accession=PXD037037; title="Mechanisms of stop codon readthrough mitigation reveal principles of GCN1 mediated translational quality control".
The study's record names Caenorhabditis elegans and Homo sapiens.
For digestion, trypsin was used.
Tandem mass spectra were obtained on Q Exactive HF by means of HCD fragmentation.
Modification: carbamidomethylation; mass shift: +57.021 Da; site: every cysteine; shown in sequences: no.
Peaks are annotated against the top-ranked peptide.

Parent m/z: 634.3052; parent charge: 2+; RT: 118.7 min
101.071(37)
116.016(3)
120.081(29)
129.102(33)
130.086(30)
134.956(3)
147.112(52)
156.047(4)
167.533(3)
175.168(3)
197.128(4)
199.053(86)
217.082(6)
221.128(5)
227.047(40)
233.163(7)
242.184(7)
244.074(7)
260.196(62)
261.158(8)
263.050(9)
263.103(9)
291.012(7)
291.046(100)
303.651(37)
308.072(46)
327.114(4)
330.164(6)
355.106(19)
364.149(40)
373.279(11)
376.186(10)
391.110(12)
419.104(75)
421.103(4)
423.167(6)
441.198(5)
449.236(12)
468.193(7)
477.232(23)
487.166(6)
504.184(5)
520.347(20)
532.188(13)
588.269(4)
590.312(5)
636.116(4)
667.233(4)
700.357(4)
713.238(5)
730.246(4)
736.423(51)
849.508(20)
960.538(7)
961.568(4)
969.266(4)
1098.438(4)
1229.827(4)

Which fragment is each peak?
ion	m/z
y1 +K	147.112
y2 +L	260.196
y3 +I	373.279
y4 +F	520.347
y6 +TD	736.423
y7 +L	849.508
y8 +Q[Ammonia-loss]	960.538
b2 +CM[Oxidation]	308.072
b3 +Q[Ammonia-loss]	419.104
b4 +L	532.188
y1-H2O	129.102
y1-NH3	130.086
y2-H2O	242.184
b2-CH4SO	244.074
b3-CH4SO	355.106
b4-CH4SO	468.193
b6-H2O	730.246
a3	391.110
TD internal	217.082
FI-CO internal	233.163
FI internal	261.158
DF internal	263.103
LTD internal	330.164
TDF internal	364.149
DFI internal	376.186
Q[Ammonia-loss]LTD internal	441.198
LTDF internal	477.232
imm. F	120.081

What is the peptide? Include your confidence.
CM[Oxidation]Q[Ammonia-loss]LTDFILK
Chance of being right: 0.90

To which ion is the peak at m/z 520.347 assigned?
That peak, m/z 520.347, is y4: the last 4 residues (FILK), charge 1+.

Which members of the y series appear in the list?
y1, y2, y3, y4, y6, y7 and y8.